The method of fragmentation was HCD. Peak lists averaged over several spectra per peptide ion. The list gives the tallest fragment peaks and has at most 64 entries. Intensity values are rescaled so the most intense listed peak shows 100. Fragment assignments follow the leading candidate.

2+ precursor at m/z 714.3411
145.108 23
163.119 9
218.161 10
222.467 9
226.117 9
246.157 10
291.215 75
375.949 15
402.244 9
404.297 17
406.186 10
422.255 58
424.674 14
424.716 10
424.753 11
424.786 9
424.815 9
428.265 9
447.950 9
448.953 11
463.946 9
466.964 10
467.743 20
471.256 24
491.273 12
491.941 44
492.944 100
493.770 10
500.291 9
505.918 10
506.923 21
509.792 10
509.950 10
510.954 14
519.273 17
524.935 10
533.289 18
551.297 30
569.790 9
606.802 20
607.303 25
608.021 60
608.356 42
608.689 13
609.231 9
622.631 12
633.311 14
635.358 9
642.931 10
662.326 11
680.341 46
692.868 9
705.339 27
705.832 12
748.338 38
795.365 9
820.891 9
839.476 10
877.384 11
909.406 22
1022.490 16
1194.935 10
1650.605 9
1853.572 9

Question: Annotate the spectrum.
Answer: {"291.215": "y1", "422.255": "y2", "551.297": "y3", "680.341": "y4", "795.365": "y5", "909.406": "y6", "1022.490": "y7", "246.157": "b1", "406.186": "b2", "519.273": "b3", "633.311": "b4", "748.338": "b5", "877.384": "b6", "533.289": "y3-H2O", "662.326": "y4-H2O", "218.161": "a1", "491.273": "a3", "705.339": "precursor-H2O(2+)", "705.832": "precursor-NH3(2+)", "145.108": "cleaved tag"}

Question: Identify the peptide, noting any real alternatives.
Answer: [iTRAQ4plex]-TC[Carbamidomethyl]LNDEEMK[iTRAQ4plex] (prob. 99%)